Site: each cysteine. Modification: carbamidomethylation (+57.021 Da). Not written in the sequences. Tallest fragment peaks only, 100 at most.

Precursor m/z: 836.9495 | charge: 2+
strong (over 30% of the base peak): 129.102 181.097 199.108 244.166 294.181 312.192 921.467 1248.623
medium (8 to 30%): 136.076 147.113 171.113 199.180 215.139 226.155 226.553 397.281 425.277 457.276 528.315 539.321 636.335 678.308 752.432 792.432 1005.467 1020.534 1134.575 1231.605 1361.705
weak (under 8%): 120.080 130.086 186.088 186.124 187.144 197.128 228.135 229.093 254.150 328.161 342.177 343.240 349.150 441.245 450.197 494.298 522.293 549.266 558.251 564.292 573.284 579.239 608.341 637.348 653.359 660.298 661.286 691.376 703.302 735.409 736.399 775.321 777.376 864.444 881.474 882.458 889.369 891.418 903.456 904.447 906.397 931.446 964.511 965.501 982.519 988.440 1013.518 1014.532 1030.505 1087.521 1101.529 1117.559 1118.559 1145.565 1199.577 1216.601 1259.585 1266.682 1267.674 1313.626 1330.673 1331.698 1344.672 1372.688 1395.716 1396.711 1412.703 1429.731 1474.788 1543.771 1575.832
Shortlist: {"PTLINNVETYANVPK": "99%"}
Modifications: none | Intensity explained: 79% | Cleavages seen: 14 of 14 | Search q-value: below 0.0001 | Protein's organism: Fervidobacterium pennivorans | Neutral mass: 1671.884 Da | Residues whose order the peaks leave open: none
Peak identities: 147.11 is y1, 244.17 is y2, 457.28 is y4, 528.32 is y5, 691.38 is y6, 792.43 is y7, 921.47 is y8, 1020.53 is y9, 1134.58 is y10, 1248.62 is y11, 1361.71 is y12, 1474.79 is y13, 1575.83 is y14, 199.11 is b2, 312.19 is b3, 425.28 is b4, 539.32 is b5, 653.36 is b6, 752.43 is b7, 881.47 is b8, 982.52 is b9, 1330.67 is b12, 1429.73 is b13, 129.10 is y1-H2O, 130.09 is y1-NH3, 226.16 is y2-H2O, 903.46 is y8-H2O, 904.45 is y8-NH3, 1117.56 is y10-NH3, 1231.61 is y11-NH3, 1344.67 is y12-NH3, 181.10 is b2-H2O, 294.18 is b3-H2O, 522.29 is b5-NH3, 636.34 is b6-NH3, 735.41 is b7-NH3, 864.44 is b8-NH3, 964.51 is b9-H2O, 965.50 is b9-NH3, 1313.63 is b12-NH3, 1412.70 is b13-NH3, 171.11 is a2, 397.28 is a4, 186.09 is internal-AN, 187.14 is internal-TL-CO, 197.13 is internal-VP, 215.14 is internal-TL, 228.14 is internal-IN, 229.09 is internal-NN, 328.16 is internal-NNV, 342.18 is internal-INN, 349.15 is internal-YAN, 441.25 is internal-INNV, 450.20 is internal-TYAN, 136.08 is immonium Y

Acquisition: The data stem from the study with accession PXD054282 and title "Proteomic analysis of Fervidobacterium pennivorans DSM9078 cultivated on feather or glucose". The sample was prepared from Fervidobacterium pennivorans DSM 9078. The study asks which enzymes the thermophilic anaerobe Fervidobacterium pennivorans DSM 9078 uses to degrade chicken feather keratin. Cells were grown with feather or glucose as the sole carbon source, and both the cellular proteome and the exoproteome were analysed by label-free shotgun proteomics. Sample conditions: strain: DSM 9078; genome: CP003260. The peptides come from proteins digested with trypsin. MS/MS acquired on Orbitrap Exploris 480.